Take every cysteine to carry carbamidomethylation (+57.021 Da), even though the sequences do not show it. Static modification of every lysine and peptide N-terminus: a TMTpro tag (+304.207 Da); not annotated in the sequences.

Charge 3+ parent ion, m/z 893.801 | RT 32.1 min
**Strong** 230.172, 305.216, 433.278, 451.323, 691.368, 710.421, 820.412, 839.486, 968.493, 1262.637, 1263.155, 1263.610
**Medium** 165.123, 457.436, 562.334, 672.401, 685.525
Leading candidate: QEEEMQAKEEEMQK
Match probability: 90%
Monoisotopic mass: 2678.3713 Da | Explained intensity: 51% | Cleavages seen: 7 of 13 | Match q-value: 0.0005 | Taxon: Mus musculus | Neutral mass: 2678.381 Da
Explained peaks: 451.323 [y1], 305.216 [tag ion], 710.421 [y3], 433.278 [b1], 820.412 [b4], 839.486 [y4], 691.368 [b3], 968.493 [y5]

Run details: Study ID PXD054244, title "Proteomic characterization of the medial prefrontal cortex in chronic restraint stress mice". The sample is from Mus musculus. Conditions of this sample: material: medial prefrontal cortex. Protein digestion was performed with trypsin. The instrument used was Orbitrap Fusion Lumos.